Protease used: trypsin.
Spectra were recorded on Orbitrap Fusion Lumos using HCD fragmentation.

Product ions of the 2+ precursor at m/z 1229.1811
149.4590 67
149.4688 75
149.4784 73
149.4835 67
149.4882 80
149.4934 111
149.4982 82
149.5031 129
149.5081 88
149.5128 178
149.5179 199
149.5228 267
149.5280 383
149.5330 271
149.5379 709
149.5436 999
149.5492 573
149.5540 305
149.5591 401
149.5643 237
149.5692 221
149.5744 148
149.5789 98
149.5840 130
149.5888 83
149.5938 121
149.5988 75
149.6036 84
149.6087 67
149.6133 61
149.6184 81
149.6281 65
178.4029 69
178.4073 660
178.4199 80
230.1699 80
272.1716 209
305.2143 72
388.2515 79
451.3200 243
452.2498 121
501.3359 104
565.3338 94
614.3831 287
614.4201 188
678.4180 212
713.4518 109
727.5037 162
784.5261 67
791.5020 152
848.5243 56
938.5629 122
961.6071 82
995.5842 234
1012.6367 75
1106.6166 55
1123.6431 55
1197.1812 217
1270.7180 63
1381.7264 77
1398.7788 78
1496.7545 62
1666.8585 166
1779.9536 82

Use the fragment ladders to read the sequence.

The precursor's neutral mass is 2456.348 Da, given m/z 1229.1811 and charge 2+.

With water plus a proton (19.018) as the starting point, the y ladder from the C-terminus reads:
y1 451.3200: +432.3022 = K(+304.21)
y2 614.3831: +163.0631 = Y
y3 713.4518: +99.0687 = V
y5 938.5629: +225.1111 = maybe P + Q; order not shown
y6 995.5842: +57.0213 = G
y7 1123.6431: +128.0589 = Q
y9 1381.7264: +258.0833 = tentatively E + E
y10 1496.7545: +115.0281 = D
y12 1666.8585: +170.1040 = maybe A + V, or G + L/I; order not shown
y13 1779.9536: +113.0951 = L/I
Subtracting the last y ion from MH+: 677.40 = a gap (residues unknown)

b ladder (N-terminus first), start = proton (1.007):
b1 452.2498: +451.2425 = M(+15.99) with the terminal +304.21
b2 565.3338: +113.0840 = L/I
b3 678.4180: +113.0842 = L/I
b4 791.5020: +113.0840 = L/I
b5 848.5243: +57.0223 = G
b6 961.6071: +113.0828 = L/I

Reading, N- to C-terminus: (+304.21)-M(+15.99)LLLGLD<258.0833>QG<225.1111>VYK(+304.21) (unresolved stretches are given as masses). Each L may be isoleucine.

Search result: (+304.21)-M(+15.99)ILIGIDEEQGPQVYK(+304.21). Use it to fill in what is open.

- EE: calculated 258.085, observed 258.0833
- PQ: calculated 225.111, observed 225.1111
Whole peptide: calculated 2456.348 Da, measured 2456.348.

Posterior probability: 0.99
Explained peaks:
- y1, 451.3200
- y2, 614.3831
- y3, 713.4518
- y5, 938.5629
- y6, 995.5842
- y7, 1123.6431
- y9, 1381.7264
- y10, 1496.7545
- y12, 1666.8585
- y13, 1779.9536
- b1, 452.2498
- b2, 565.3338
- b3, 678.4180
- b4, 791.5020
- b5, 848.5243
- b6, 961.6071
- y7-NH3, 1106.6166
- b2-CH4SO, 501.3359
- b3-CH4SO, 614.4201
- b4-CH4SO, 727.5037
- b5-CH4SO, 784.5261
- b7-CH4SO, 1012.6367
- b9-CH4SO, 1270.7180
- b10-CH4SO, 1398.7788
- parent-CH4SO++, 1197.1812
- cleaved tag, 305.2143